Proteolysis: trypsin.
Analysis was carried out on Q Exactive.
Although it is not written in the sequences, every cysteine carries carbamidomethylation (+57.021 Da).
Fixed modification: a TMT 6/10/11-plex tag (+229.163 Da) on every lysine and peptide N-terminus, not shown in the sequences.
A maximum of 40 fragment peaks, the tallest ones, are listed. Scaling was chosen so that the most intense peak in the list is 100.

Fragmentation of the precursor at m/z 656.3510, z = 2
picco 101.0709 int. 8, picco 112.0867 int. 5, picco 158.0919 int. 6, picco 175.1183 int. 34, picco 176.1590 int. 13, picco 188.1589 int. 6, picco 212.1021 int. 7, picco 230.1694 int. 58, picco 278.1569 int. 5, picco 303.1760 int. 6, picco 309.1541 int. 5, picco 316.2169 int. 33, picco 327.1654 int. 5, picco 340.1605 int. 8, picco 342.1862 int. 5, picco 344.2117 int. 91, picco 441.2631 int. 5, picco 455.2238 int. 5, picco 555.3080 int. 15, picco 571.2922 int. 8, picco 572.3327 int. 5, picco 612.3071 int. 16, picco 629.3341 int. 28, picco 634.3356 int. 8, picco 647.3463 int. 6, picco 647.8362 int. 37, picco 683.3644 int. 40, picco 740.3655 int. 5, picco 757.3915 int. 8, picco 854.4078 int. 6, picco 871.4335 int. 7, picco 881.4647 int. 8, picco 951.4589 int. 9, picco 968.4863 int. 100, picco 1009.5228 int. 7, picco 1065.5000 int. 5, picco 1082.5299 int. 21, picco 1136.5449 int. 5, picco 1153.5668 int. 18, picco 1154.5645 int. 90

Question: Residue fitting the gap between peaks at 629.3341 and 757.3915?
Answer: The difference is 128.0574, which corresponds to glutamine (Q), residue mass 128.0586.

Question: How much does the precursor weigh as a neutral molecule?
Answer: The expression (m/z − 1.00728) × 2 evaluates to 1310.687 Da.

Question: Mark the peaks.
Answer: imm(Q) 101.0709 | imm(R-NH3) 112.0867 | y1-NH3 158.0919 | y1 175.1183 | int(PN) 212.1021 | whole tag 230.1694 | y2 303.1760 | int(QPT-H2O) 309.1541 | a1 316.2169 | int(QPT) 327.1654 | int(PNQ) 340.1605 | b1 344.2117 | b2 441.2631 | int(QPTQ) 455.2238 | b3 555.3080 | y5-NH3 612.3071 | y5 629.3341 | precursor-H2O²⁺ 647.3463 | precursor-NH3²⁺ 647.8362 | b4 683.3644 | y6-NH3 740.3655 | y6 757.3915 | y7-NH3 854.4078 | y7 871.4335 | b6 881.4647 | y8-NH3 951.4589 | y8 968.4863 | b7 1009.5228

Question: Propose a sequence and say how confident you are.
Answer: NPNQPTQQR (very high, 99%)

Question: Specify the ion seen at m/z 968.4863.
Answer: Ion y8 is the peak at m/z 968.4863: the last 8 residues (PNQPTQQR), charge 1+.

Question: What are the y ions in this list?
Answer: y1, y2, y5, y6, y7 and y8.